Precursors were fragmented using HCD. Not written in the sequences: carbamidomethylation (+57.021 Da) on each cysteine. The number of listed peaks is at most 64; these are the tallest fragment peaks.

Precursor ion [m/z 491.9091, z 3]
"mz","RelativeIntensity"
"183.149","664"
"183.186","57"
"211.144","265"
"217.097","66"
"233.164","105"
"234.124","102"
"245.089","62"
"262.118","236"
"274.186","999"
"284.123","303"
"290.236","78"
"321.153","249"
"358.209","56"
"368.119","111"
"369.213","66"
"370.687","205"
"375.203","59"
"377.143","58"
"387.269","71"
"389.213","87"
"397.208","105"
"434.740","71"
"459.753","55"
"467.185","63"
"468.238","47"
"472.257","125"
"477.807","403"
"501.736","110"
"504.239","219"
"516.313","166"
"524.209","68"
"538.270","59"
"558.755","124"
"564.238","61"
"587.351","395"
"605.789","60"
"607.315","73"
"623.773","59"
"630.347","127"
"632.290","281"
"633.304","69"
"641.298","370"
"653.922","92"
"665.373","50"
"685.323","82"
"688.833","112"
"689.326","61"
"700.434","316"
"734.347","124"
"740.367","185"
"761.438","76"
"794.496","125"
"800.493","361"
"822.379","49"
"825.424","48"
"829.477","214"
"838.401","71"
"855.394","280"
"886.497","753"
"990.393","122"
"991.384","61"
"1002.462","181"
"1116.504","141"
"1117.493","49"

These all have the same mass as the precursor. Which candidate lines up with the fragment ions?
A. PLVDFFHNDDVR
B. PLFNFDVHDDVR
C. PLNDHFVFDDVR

(B)

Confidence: near certain, 99%
Matched peaks: 183.149 a2, 211.144 b2, 234.124 int(FN-CO), 262.118 int(FN), 274.186 y2, 321.153 y5++, 358.209 b3, 368.119 int(HDD), 370.687 y6++, 375.203 int(LFN), 377.143 int(NFD), 389.213 y3, 467.185 int(DVHD), 472.257 b4, 501.736 y8++, 504.239 y4, 524.209 int(FNFD), 558.755 y9++, 623.773 y10-NH3++, 632.290 y10++, 641.298 y5, 688.833 y11++, 734.347 b6, 740.367 y6, 855.394 y7, 1002.462 y8, 1116.504 y9